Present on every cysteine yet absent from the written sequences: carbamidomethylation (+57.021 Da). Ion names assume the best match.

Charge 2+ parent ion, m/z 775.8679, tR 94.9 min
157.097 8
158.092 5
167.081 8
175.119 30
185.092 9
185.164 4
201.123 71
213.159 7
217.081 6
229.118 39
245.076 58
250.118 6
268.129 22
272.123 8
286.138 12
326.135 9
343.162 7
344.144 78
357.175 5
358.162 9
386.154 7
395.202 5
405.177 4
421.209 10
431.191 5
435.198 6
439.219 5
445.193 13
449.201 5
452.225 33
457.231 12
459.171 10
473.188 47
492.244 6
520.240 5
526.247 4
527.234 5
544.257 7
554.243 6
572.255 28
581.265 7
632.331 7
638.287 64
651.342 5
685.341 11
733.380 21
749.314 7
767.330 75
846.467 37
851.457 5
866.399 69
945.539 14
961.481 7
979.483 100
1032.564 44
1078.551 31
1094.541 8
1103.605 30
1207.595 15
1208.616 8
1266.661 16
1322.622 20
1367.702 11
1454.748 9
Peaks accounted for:
- 158.09: y1-NH3
- 175.12: y1
- 185.16: internal VL-CO
- 201.12: a2
- 213.16: internal VL
- 217.08: internal DE-CO
- 229.12: b2
- 245.08: internal DE
- 268.13: internal VEG-H2O
- 286.14: internal VEG
- 326.14: b3-H2O
- 344.14: b3
- 358.16: internal IDE
- 395.20: y3
- 435.20: y4-NH3
- 445.19: a4
- 452.23: y4
- 457.23: internal IDEV
- 473.19: b4
- 544.26: a5
- 554.24: b5-H2O
- 572.26: b5
- 581.27: y5
- 638.29: y6
- 685.34: b6
- 749.31: y7-H2O
- 767.33: y7
- 866.40: y8
- 961.48: y9-H2O
- 979.48: y9
- 1078.55: y10
- 1207.60: y11
- 1322.62: y12
Assignment: DIDEVLVEGEGGYR
Confidence in the match: 99%
PTMs: none
Elemental formula: C66H103N17O26
Calculated mass: 1549.7260 Da
Precursor mass error: -3.1 ppm
Bonds covered: 11 of 13
Protein: Ribonuclease E (rne, Q5LS75)
Organism: Ruegeria pomeroyi
Neutral mass: 1549.721 Da
Order not fixed by the main ion series: D1-I2, G12-Y13
Further peaks fit a co-eluting peptide: GDVALDQSIALYER (2+), giving b3 272.12, b4 343.16, y5 651.34, y7 851.46, y9 1094.54

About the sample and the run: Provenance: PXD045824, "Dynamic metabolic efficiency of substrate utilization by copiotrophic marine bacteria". The study's record names Alteromonas macleodii and Ruegeria pomeroyi DSS-3. Conditions of this sample: strain: DSS-3; material: cells; medium: acetate. The proteins underwent trypsin digestion. Run on Orbitrap Fusion.